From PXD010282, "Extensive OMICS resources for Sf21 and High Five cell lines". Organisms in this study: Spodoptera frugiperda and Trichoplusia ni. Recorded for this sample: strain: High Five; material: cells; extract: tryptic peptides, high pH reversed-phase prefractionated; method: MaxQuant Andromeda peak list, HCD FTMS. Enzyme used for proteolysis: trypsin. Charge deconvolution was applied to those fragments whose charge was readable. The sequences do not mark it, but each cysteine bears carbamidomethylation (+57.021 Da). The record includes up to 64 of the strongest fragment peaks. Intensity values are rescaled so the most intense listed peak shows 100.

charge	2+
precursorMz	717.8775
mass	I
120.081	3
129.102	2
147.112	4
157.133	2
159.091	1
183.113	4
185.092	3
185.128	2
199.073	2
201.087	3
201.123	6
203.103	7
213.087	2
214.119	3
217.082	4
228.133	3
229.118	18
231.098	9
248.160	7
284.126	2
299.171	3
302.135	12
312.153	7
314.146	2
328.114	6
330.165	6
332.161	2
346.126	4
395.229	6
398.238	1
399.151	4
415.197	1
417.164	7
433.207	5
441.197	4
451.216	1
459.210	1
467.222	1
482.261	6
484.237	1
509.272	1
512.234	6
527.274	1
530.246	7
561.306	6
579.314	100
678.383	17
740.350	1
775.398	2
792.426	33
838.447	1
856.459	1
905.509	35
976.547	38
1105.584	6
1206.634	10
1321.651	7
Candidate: LDTEALNVPSFTK
Posterior probability: 99%
Runners-up: nothing close
Modified residues: none
Calculated mass: 1433.7402 Da
Mass error: +0.2 ppm
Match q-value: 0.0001
Source protein: Cytokine receptor (LOC113492128, A0A7E5VAE2)
Location: 447-459
Species: Trichoplusia ni
Precursor neutral mass: 1433.740 Da
Fragment annotation:
y1 +K: 147.112
y2 +T: 248.160
y3 +F: 395.229
y4 +S: 482.261
y5 +P: 579.314
y6 +V: 678.383
y7 +N: 792.426
y8 +L: 905.509
y9 +A: 976.547
y10 +E: 1105.584
y11 +T: 1206.634
b2 +LD: 229.118
b3 +T: 330.165
b4 +E: 459.210
b5 +A: 530.246
y1-H2O: 129.102
y5-H2O: 561.306
y7-NH3: 775.398
b3-H2O: 312.153
b4-H2O: 441.197
b5-H2O: 512.234
b7-NH3: 740.350
a2: 201.123
AL-CO internal: 157.133
PS internal: 185.092
AL internal: 185.128
DT-H2O internal: 199.073
EA internal: 201.087
TE-CO internal: 203.103
TE-H2O internal: 213.087
NV internal: 214.119
DT internal: 217.082
LN internal: 228.133
TE internal: 231.098
TEA-H2O internal: 284.126
ALN internal: 299.171
TEA internal: 302.135
DTE-H2O internal: 328.114
PSF internal: 332.161
DTE internal: 346.126
ALNV internal: 398.238
DTEA internal: 417.164
PSFT internal: 433.207
immonium F: 120.081